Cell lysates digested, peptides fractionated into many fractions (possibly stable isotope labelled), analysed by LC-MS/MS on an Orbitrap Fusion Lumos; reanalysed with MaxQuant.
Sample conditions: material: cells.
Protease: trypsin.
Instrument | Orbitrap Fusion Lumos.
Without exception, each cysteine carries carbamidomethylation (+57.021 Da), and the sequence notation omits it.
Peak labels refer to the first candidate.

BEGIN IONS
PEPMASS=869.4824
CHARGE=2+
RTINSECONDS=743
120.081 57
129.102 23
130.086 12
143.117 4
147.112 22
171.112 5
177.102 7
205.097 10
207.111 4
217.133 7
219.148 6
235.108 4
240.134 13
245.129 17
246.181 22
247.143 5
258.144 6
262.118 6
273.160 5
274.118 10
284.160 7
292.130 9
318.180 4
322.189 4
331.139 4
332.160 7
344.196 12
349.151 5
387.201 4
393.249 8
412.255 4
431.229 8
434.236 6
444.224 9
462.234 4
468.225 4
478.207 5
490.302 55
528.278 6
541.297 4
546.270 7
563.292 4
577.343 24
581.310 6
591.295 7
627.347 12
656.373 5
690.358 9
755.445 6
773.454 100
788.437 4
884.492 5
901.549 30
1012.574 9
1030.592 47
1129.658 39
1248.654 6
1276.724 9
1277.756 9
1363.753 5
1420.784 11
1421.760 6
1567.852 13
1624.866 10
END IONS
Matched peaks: y1+ at 147.112 | y2+ at 246.181 | y3+ at 393.249 | y4+ at 490.302 | y7+ at 773.454 | y8+ at 901.549 | y9+ at 1030.592 | y10+ at 1129.658 | y11+ at 1276.724 | y12+ at 1363.753 | y13+ at 1420.784 | y14+ at 1567.852 | y15+ at 1624.866 | b2+ at 171.112 | b3+ at 318.180 | b5+ at 462.234 | b11++ at 581.310 | b12+ at 1248.654 | y1-H2O+ at 129.102 | y1-NH3+ at 130.086 | y7-H2O+ at 755.445 | y9-H2O+ at 1012.574 | b5-H2O+ at 444.224 | b6-H2O+ at 591.295 | b7-H2O+ at 690.358 | a2+ at 143.117 | a5+ at 434.236 | internal GF-CO at 177.102 | internal GF at 205.097 | internal SF-CO at 207.111 | internal PF-CO at 217.133 | internal FV-CO at 219.148 | internal SF at 235.108 | internal EK-H2O at 240.134 | internal PF at 245.129 | internal FV at 247.143 | internal EK at 258.144 | internal GFG at 262.118 | internal FGS-H2O at 274.118 | internal PVS at 284.160 | internal FGS at 292.130 | internal SPF at 332.160 | internal PFV at 344.196 | internal GFGS at 349.151 | internal KPVS at 412.255 | internal VSPF at 431.229 | internal PVSPF at 528.278 | internal PVSPFV at 627.347 | Imm-F at 120.081
ID: LGFGSFVEKPVSPFVK
Conf.: 99%
PTMs: none; Monoisotopic mass: 1736.9501 Da; Error: +0.1 ppm; Matched intensity: 88%; Backbone bonds with an ion: 14 of 15; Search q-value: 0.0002